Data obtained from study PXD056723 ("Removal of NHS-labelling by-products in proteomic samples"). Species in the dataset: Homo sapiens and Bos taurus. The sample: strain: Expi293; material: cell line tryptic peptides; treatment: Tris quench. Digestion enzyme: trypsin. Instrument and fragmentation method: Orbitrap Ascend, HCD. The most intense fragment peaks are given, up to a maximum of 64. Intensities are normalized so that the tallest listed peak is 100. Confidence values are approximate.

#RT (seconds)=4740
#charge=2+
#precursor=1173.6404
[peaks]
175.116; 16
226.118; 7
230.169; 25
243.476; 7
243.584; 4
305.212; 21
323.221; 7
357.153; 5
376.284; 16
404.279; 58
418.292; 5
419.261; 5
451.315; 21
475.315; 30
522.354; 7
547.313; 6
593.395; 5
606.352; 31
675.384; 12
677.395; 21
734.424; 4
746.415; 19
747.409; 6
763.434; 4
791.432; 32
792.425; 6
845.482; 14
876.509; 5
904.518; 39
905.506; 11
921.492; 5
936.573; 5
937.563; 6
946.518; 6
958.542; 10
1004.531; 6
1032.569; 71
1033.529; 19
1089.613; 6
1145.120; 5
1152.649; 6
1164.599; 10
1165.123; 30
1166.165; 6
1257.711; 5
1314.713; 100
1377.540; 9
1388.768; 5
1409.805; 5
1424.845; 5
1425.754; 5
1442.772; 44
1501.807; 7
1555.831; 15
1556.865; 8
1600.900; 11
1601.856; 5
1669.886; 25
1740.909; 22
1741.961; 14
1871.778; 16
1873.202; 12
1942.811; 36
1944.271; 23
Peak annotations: y1 (175.12), y5 (547.31), y7 (675.38), y8 (746.42), y9 (845.48), y10 (958.54), y11 (1089.61), y13 (1314.71), y14 (1442.77), y15 (1555.83), y16 (1669.89), y17 (1740.91), b1 (404.28), b2 (475.32), b3 (606.35), b4 (677.40), b5 (791.43), b6 (904.52), b7 (1032.57), b9 (1257.71), b11 (1501.81), b12 (1600.90), y14-NH3 (1425.75), a1 (376.28), a5 (763.43), p-NH3²⁺ (1165.12), int(QP) (226.12), intact tag (305.21)
Best hit: (tmtpro)-VAMANIQPQMLVAGATSIAR
Confidence in the match: 0.99
Modifications: a TMTpro tag on the N-terminus | Chemical formula: C95[13C]7H177N27[15N]2O29S2 | Bond coverage: 14 of 19 | Observed mass: 2345.266 Da | Residues the ladder does not order: P8-Q9, G14-A15, T16-A19